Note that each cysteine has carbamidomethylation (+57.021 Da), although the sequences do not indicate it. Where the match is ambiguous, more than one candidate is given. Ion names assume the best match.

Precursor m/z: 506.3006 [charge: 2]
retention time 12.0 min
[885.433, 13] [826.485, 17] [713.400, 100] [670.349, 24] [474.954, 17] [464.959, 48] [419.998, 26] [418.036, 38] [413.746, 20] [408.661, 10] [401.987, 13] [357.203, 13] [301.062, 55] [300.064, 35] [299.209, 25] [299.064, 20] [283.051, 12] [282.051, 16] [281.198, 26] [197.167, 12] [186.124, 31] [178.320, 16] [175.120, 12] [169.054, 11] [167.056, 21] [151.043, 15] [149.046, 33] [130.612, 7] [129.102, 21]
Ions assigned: y1 (175.120) | b2 (186.124) | b3-H2O (281.198) | b3 (299.209) | y6 2+ (357.203) | y7 2+ (413.746) | y6 (713.400) | y7 (826.485)
Interpretation: GKLPESPKR (90%)
PTMs: none
Formula: C44H78N14O13
Calculated monoisotopic mass: 1010.5873 Da
Mass error: -0.6 ppm
Explained intensity: 35%
Protein match: Nucleolar transcription factor 1 (UBTF, P17480)
Neutral mass: 1010.587 Da

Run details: The material is from Homo sapiens. Conditions of this sample: strain: HepG2; material: cell lysate; extract: biotinylated RNA probe streptavidin pull-down; fraction: gel band 04. The enzyme used for digestion was trypsin. What were the spectra measured on? Orbitrap Fusion Lumos.